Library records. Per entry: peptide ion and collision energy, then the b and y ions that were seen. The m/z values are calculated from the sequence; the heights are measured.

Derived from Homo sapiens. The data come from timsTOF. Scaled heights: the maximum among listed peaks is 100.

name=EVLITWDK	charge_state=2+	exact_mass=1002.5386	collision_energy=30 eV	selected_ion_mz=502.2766
                MZ Relative intensity         annotation
           549.267                100                 y4
           874.503                 71                 y7
           775.435                 70                 y6
           262.140                 56                 y2
           342.202                 55                 b3
           448.219                 39                 y3
           662.351                 35                 y5

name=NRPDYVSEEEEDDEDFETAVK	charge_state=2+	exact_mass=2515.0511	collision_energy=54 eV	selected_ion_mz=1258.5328
                MZ Relative intensity         annotation
          1053.474                100                 y9
           694.377                 74                 y6
           317.218                 69                 y3
           745.363                 64                 b6
          1578.619                 57                b13

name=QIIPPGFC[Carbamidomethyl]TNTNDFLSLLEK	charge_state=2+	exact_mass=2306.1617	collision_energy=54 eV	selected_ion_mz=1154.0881
                MZ Relative intensity         annotation
           242.150                100                 b2
           355.234                 93                 b3
           452.287                 83                 b4
           849.508                 70                 y7
           702.440                 69                 y6
          1293.668                 63                y11
           589.356                 62                 y5
           389.239                 17                 y3
           753.429                 15                 b7

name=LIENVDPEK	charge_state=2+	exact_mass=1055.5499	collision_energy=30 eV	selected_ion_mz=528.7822
                MZ Relative intensity         annotation
           830.389                100                 y7
           373.208                 88                 y3
           943.473                 65                 y8
           276.155                 61                 y2
           587.304                 53                 y5
           684.356                 52                 b6
           488.235                 48                 y4
           701.346                 39                 y6
           470.261                 18                 b4

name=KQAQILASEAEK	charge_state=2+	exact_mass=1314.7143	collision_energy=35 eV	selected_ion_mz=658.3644
                MZ Relative intensity         annotation
           682.425                100                 b6
           634.304                 96                 y6
           753.462                 82                 b7
          1187.627                 71                y11
           563.267                 69                 y5
          1040.573                 61                b10
           476.235                 60                 y4
           257.161                 60                 b2
           969.536                 59                 b9
           347.193                 57                 y3
           276.155                 55                 y2
           840.494                 52                 b8
           456.257                 51                 b4
           747.388                 50                 y7
          1059.568                 49                y10
           569.341                 40                 b5
           328.198                 39                 b3
           988.531                 37                 y9
           860.472                 33                 y8
          1169.616                 20                b11

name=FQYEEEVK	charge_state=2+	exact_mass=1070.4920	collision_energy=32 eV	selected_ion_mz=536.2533
                MZ Relative intensity         annotation
           796.372                100                 y6
           633.309                 86                 y5
           697.283                 79                 b5
           246.181                 67                 y2
           375.224                 56                 y3
           504.266                 48                 y4
           276.134                 45                 b2
           924.431                 45                 y7
           568.240                  9                 b4

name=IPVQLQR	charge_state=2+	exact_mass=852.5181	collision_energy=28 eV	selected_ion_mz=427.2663
                MZ Relative intensity         annotation
           544.320                100                 y4
           643.389                 47                 y5
           740.441                 30                 y6
           551.355                 25                 b5
           211.144                 23                 b2
           438.271                 21                 b4
           416.262                 19                 y3
           303.178                  4                 y2

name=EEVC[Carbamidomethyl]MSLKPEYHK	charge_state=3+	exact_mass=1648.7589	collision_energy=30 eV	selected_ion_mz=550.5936
                MZ Relative intensity         annotation
           646.810                100             y10 2+
           801.425                 86                 y6
           673.330                 69                 y5
          1203.538                 64                b10
           914.509                 49                 y7
           501.274                 38              y8 2+
          1001.541                 33                 y8

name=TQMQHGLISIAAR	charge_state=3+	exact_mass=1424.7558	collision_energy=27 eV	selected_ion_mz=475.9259
                MZ Relative intensity         annotation
           598.832                100             y11 2+
           800.499                 96                 y8
           517.309                 86                 y5
           937.558                 84                 y9
           630.393                 82                 y6

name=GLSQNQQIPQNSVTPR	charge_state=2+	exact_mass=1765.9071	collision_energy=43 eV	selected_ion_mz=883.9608
                MZ Relative intensity         annotation
           869.448                100                 b8
           898.474                 94                 y8
          1011.558                 66                 y9
          1139.617                 65                y10
           559.320                 56                 y5
           756.363                 55                 b7
           472.288                 50                 y4
           373.219                 45                 y3
           272.172                 44                 y2
           628.305                 44                 b6
          1381.718                 22                y12

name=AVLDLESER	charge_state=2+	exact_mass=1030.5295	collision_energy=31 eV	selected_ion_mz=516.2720
                MZ Relative intensity         annotation
           748.347                100                 y6
           633.320                 67                 y5
           861.431                 66                 y7
           520.236                 51                 y4
           960.500                 25                 y8
           391.194                 20                 y3
           728.383                 20                 b7

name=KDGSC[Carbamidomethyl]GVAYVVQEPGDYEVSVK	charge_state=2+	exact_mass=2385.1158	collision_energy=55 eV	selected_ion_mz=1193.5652
                MZ Relative intensity         annotation
          1250.590                100                y11
           548.213                 69                 b5
           775.340                 67                 b8
           388.183                 58                 b4
           704.303                 51                 b7
          1136.541                 51                b11
          1037.472                 49                b10
           724.388                 45                 y6
           993.489                 45                 y9
          1349.658                 42                y12
           839.415                 26                 y7
           333.213                 19                 y3
           938.404                 17                 b9
          1448.727                  8                y13